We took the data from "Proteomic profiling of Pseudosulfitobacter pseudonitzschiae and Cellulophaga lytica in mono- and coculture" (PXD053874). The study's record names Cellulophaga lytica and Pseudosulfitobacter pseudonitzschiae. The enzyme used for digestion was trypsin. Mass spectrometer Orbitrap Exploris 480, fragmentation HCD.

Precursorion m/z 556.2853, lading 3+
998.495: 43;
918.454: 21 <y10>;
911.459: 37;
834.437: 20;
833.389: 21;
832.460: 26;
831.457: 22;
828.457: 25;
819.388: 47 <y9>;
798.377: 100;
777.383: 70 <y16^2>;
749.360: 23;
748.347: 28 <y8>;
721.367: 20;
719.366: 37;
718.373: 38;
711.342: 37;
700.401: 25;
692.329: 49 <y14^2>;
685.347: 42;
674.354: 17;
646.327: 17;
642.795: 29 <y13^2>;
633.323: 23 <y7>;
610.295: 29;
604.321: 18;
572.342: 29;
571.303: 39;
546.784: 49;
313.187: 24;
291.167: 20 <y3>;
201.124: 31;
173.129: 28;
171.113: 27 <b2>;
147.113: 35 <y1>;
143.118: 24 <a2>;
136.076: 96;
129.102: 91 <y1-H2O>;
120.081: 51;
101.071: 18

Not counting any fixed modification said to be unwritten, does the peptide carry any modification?
Yes. Reportable: deamidation on N10.

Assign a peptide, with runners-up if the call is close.
LGLVNDHVAN[+0.9840]GGLDGSK
Posterior probability: 0.99
Could also be: none close

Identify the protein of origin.
4Fe-4S ferredoxin iron-sulfur binding domain-containing protein (Celly_1857, F0RCI3, Cellulophaga lytica), residues 620 to 636.

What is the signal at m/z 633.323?
m/z 633.323 is labelled y7, which refers to the last 7 residues (GGLDGSK), charge 1+.